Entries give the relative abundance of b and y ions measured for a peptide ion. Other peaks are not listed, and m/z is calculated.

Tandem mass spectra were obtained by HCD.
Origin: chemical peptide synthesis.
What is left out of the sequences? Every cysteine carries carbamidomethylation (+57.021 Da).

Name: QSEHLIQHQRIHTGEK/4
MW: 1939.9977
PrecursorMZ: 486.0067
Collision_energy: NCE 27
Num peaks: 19
147.113 333 y1
216.098 67 b2
333.177 133 y3
369.200 133 y9+++
434.225 133 y4
449.581 266 y11+++
484.767 466 y8++
487.276 599 y12+++
532.962 533 y13+++
553.297 999 y9++
575.976 266 y14+++
595.283 133 b5
598.971 400 b15+++
604.987 799 y15+++
617.326 799 y10++
673.868 599 y11++
708.367 67 b6
730.410 266 y12++
798.940 133 y13++

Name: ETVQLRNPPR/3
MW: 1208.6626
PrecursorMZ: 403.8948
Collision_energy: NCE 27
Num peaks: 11
175.119 50 y1
185.116 40 y3++
231.098 10 b2
272.172 50 y2
320.188 170 y5++
369.224 130 y3
376.730 609 y6++
440.759 999 y7++
483.267 80 y4
490.293 659 y8++
540.817 160 y9++

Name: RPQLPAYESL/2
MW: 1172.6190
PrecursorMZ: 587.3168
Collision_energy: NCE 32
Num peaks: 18
132.102 350 y1
219.134 709 y2
254.161 40 b2
296.682 70 b5++
332.200 20 b6++
348.177 20 y3
382.220 60 b3
413.732 40 b7++
478.253 70 b8++
495.304 290 b4
511.240 10 y4
521.769 20 b9++
592.357 20 b5
663.394 999 b6
679.330 30 y6
826.457 789 b7
955.500 919 b8
1042.532 170 b9

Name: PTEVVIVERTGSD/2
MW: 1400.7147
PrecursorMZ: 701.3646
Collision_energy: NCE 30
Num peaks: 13
199.108 220 b2
328.150 490 b3
427.219 639 b4
526.287 390 b5
535.247 160 y5
639.371 140 b6
664.290 240 y6
763.358 500 y7
876.442 999 y8
975.511 749 y9
1074.579 230 y10
1203.622 320 y11
1304.669 110 y12

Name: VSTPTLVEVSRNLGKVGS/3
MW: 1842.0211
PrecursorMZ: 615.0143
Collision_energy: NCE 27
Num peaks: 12
187.108 116 b2
447.256 46 y5
508.796 46 y10++
573.317 139 y11++
622.852 232 y12++
679.394 163 y13++
698.408 23 b7
729.917 139 y14++
778.444 999 y15++
791.452 23 b15++
828.968 279 y16++
872.484 279 y17++